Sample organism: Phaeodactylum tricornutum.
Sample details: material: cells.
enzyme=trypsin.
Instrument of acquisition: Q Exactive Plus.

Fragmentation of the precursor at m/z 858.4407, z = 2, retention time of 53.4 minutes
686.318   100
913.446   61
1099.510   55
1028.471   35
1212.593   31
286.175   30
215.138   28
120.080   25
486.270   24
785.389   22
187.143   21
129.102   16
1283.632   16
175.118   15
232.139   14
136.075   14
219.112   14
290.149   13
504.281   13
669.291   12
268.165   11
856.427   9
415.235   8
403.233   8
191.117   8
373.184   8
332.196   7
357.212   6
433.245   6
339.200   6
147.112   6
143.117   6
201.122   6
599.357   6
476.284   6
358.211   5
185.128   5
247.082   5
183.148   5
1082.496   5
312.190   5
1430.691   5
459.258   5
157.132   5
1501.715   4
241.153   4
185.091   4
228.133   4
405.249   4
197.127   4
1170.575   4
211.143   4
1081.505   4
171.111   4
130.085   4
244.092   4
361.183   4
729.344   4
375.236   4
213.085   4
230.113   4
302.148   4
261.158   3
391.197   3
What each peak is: imm(F) = 120.08, internal AV-CO = 143.12, internal LA-CO = 157.13, internal AV = 171.11, y1 = 175.12, internal LA = 185.13, a2 = 187.14, internal AF-CO = 191.12, b2-H2O = 197.13, b2 = 215.14, internal AF = 219.11, internal GAV = 228.13, y2 = 232.14, internal NE = 244.09, b3-H2O = 268.17, b3 = 286.18, internal AFA = 290.15, internal LAF = 332.20, y3 = 361.18, internal LAFA = 403.23, a4 = 405.25, b4-H2O = 415.24, b4 = 433.25, a5 = 476.28, b5-H2O = 486.27, b5 = 504.28, b6-H2O = 599.36, y6-NH3 = 669.29, y6 = 686.32, y7 = 785.39, y8 = 856.43, y9 = 913.45, y10 = 1028.47, y11-H2O = 1081.51, y11 = 1099.51, y12 = 1212.59, y13 = 1283.63, y14 = 1430.69
Peptide matches:
#1 TLAFAIADGAVPNNEGR, very strong
Elemental formula: C74H118N22O25
Calculated mass: 1714.8638 Da
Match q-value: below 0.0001
Protein's organism: Phaeodactylum tricornutum
Neutral mass: 1714.867 Da